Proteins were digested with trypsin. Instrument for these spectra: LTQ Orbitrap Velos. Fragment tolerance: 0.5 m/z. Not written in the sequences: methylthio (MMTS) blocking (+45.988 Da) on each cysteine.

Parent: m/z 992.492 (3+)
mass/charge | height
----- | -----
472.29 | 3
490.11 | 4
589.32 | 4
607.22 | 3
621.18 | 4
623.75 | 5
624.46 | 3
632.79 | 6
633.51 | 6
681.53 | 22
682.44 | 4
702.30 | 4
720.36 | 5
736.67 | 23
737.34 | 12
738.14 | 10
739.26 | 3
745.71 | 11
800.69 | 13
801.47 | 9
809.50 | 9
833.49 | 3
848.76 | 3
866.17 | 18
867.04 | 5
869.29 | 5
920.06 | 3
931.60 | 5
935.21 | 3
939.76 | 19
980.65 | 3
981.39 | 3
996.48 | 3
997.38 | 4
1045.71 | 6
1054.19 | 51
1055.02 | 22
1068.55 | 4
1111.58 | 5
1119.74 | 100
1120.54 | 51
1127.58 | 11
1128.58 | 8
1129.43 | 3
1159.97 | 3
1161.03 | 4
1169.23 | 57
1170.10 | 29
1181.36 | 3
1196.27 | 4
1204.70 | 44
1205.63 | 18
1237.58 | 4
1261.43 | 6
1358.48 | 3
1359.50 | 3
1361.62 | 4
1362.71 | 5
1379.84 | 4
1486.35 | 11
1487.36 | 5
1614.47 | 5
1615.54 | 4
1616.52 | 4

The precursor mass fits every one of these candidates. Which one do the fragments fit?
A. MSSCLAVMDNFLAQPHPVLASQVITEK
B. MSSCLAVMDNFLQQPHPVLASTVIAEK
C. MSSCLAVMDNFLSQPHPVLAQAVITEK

B. For the b and y ions, the match counts are 14 for A, 20 for B and 15 for C.

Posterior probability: 0.99
Explained peaks: 931.60 -> y9; 1127.58 -> y11; 632.79 -> y12^2; 1361.62 -> y13; 681.53 -> y13^2; 745.71 -> y14^2; 809.50 -> y15^2; 866.17 -> y16^2; 939.76 -> y17^2; 996.48 -> y18^2; 1054.19 -> y19^2; 1119.74 -> y20^2; 1169.23 -> y21^2; 1204.70 -> y22^2; 869.29 -> b8; 1358.48 -> b12; 1486.35 -> b13; 1614.47 -> b14; 736.67 -> y14-H2O^2 or y14-NH3^2; 1128.58 -> y11+i; 1359.50 -> b12+i; 1487.36 -> b13+i; 1615.54 -> b14+i